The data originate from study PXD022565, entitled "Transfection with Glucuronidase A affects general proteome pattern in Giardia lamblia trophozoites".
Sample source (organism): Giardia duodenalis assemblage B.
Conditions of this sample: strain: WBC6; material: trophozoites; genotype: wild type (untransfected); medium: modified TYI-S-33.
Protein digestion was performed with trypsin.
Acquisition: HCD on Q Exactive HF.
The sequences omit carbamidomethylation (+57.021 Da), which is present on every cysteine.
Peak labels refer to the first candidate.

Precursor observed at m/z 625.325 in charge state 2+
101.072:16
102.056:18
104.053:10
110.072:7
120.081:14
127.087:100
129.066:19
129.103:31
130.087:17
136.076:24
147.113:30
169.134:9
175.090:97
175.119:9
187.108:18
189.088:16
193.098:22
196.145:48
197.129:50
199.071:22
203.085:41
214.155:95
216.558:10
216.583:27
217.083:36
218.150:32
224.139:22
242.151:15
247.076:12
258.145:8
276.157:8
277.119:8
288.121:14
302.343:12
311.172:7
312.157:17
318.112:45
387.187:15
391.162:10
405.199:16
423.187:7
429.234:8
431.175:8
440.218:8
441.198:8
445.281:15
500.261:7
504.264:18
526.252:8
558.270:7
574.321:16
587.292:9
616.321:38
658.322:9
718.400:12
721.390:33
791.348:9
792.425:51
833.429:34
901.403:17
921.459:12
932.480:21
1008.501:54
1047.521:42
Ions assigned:
147.113	y1 +K
218.150	y2 +A
445.281	y4 +NL
574.321	y5 +E
721.390	y6 +F
792.425	y7 +A
1008.501	y9 +SE
242.151	b2 +QI
129.103	y1-H2O
130.087	y1-NH3
224.139	b2-H2O
311.172	b3-H2O
312.157	b3-NH3
440.218	b4-H2O
441.198	b4-NH3
658.322	b6-H2O
901.403	b8-H2O
101.072	a1
214.155	a2
616.321	precursor-H2O++
288.121	SEA internal
391.162	FEN internal
102.056	Imm-E
120.081	Imm-F
Best hit: QISEAFENLAK
Match probability: 50%
Alternative assignments: QISEAFENIAK (prob. 50%)
Mass alone cannot separate the I and L versions.
Observed mass: 1248.635 Da
Likely also present: AMDVDTLVEEK, charge 2, m/z 625.30; its peaks: b2 203.085, y2 276.157, b3 318.112, y3 405.199, y4 504.264, y6 718.400, y7 833.429, y9 1047.521